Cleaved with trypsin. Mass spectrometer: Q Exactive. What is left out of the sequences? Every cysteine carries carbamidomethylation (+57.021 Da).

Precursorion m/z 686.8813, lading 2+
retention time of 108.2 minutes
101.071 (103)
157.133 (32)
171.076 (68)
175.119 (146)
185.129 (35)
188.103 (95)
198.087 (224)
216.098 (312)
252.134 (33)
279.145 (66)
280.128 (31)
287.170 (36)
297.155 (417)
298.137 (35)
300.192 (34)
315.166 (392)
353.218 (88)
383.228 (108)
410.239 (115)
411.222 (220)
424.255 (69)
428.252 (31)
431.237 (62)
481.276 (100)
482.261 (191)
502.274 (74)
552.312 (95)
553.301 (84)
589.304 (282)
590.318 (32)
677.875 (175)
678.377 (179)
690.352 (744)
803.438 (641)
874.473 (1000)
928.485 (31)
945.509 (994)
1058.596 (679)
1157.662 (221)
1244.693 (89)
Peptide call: QSVLAAITSAQQR, probability 0.99
Modifications: none
Calculated mass: 1371.7470 Da
Share of listed intensity explained: 94%
Backbone bonds with an ion: 11 of 12
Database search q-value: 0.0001
Order taken from the database: none
Ions assigned:
m/z 175.119: y(1) +R
m/z 431.237: y(3) +QQ
m/z 502.274: y(4) +A
m/z 589.304: y(5) +S
m/z 690.352: y(6) +T
m/z 803.438: y(7) +I
m/z 874.473: y(8) +A
m/z 945.509: y(9) +A
m/z 1058.596: y(10) +L
m/z 1157.662: y(11) +V
m/z 1244.693: y(12) +S
m/z 216.098: b(2) +QS
m/z 315.166: b(3) +V
m/z 428.252: b(4) +L
m/z 928.485: y(9)-NH3
m/z 198.087: b(2)-H2O
m/z 297.155: b(3)-H2O
m/z 298.137: b(3)-NH3
m/z 410.239: b(4)-H2O
m/z 411.222: b(4)-NH3
m/z 481.276: b(5)-H2O
m/z 482.261: b(5)-NH3
m/z 552.312: b(6)-H2O
m/z 553.301: b(6)-NH3
m/z 101.071: a(1)
m/z 188.103: a(2)
m/z 287.170: a(3)
m/z 677.875: precursor-H2O++
m/z 157.133: internal LA-CO
m/z 185.129: internal LA
m/z 300.192: internal SVL
m/z 678.377: precursor-H2O++ M+1